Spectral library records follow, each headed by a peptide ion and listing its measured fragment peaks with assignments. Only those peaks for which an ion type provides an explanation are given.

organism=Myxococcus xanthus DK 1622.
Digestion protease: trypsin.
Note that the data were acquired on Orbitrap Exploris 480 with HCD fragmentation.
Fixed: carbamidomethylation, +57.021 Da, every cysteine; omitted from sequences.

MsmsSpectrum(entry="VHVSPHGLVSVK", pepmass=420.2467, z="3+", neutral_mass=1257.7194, peaks={329.178: (0.089, "b6^2"), 333.214: (0.091, "y3"), 336.201: (0.052, "b3"), 357.688: (0.216, "b7^2"), 370.226: (0.293, "y7^2"), 387.224: (1.000, "y11^3"), 409.749: (0.089, "y8-H2O^2"), 414.230: (0.248, "b8^2"), 432.284: (0.072, "y4"), 462.269: (0.122, "y9^2"), 463.763: (0.056, "b9^2"), 498.276: (0.217, "b10-H2O^2"), 502.276: (0.036, "b5-H2O"), 502.798: (0.041, "y10-H2O^2"), 507.280: (0.079, "b10^2"), 511.806: (0.191, "y10^2"), 545.370: (0.036, "y5"), 602.388: (0.375, "y6"), 739.446: (0.096, "y7"), 836.505: (0.100, "y8"), 923.526: (0.071, "y9")})
Estimated confidence: very strong, 99%

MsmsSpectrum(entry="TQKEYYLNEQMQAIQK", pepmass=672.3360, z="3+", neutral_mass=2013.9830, peaks={257.161: (0.226, "y2-H2O"), 258.144: (0.381, "y2-NH3"), 260.106: (0.097, "internal QM"), 275.172: (0.411, "y2"), 313.188: (0.071, "internal QAI"), 331.144: (0.100, "internal MQA"), 359.701: (0.070, "y6^2"), 372.153: (0.100, "internal NEQ"), 388.254: (0.185, "y3"), 459.292: (0.436, "y4"), 479.735: (0.105, "y8-NH3^2"), 487.253: (0.119, "b4"), 512.249: (0.109, "b8-NH3^2"), 520.239: (0.079, "internal YLNE"), 520.756: (0.124, "b8^2"), 584.271: (0.178, "internal KEYY"), 585.279: (0.280, "b9^2"), 587.352: (0.511, "y5"), 632.297: (0.077, "b5-H2O"), 640.802: (0.101, "b10-NH3^2"), 650.315: (0.317, "b5"), 701.362: (0.091, "y6-NH3"), 718.391: (1.000, "y6"), 795.365: (0.102, "b6-H2O"), 813.378: (0.577, "b6"), 829.427: (0.301, "y7-NH3"), 846.453: (0.509, "y7"), 893.443: (0.071, "y14^2"), 898.466: (0.064, "a7"), 926.464: (0.335, "b7"), 957.487: (0.076, "y15^2"), 958.464: (0.137, "y8-NH3"), 975.494: (0.424, "y8"), 1072.509: (0.157, "y9-NH3"), 1089.541: (0.399, "y9"), 1169.560: (0.111, "b9"), 1280.589: (0.065, "b10-NH3")})
Estimated confidence: very strong, 99%